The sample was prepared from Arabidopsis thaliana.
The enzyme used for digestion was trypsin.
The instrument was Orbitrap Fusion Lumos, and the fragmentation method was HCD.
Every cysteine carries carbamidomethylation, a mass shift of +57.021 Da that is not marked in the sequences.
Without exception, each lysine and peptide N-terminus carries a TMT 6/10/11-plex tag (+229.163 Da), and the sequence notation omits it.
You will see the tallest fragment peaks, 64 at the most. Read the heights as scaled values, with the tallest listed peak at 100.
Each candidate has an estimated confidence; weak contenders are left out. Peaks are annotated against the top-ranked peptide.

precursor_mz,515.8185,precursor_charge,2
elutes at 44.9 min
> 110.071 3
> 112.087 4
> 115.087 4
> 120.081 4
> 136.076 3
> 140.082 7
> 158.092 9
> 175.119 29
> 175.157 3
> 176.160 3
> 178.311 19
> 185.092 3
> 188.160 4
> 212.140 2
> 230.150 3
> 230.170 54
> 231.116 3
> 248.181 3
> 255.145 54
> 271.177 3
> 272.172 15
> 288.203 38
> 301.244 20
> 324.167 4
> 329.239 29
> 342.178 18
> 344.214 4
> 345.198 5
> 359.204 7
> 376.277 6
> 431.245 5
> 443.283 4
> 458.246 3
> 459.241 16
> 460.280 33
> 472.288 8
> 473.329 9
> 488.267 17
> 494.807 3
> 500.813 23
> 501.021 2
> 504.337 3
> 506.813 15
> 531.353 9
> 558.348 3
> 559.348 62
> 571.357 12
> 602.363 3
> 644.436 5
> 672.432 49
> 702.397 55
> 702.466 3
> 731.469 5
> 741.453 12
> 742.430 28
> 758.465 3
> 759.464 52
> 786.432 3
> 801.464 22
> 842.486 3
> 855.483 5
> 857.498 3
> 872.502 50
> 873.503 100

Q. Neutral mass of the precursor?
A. Evaluating 2 × (m/z − 1.00728) gives 1029.622 Da.

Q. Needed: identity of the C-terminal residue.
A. Arginine, symbol R.

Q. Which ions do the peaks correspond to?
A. 175.12 is y1, 272.17 is y2, 359.20 is y3, 472.29 is y4, 571.36 is y5, 702.40 is y6, 329.24 is b1, 460.28 is b2, 559.35 is b3, 672.43 is b4, 759.46 is b5, 158.09 is y1-NH3, 255.15 is y2-NH3, 342.18 is y3-NH3, 741.45 is b5-H2O, 301.24 is a1, 531.35 is a3, 644.44 is a4, 731.47 is a5, 506.81 is precursor-H2O^2, 185.09 is int SP, 231.12 is int MV, 112.09 is imm. R-NH3, 230.17 is tag ion

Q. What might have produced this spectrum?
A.
* VMVISPR, 99%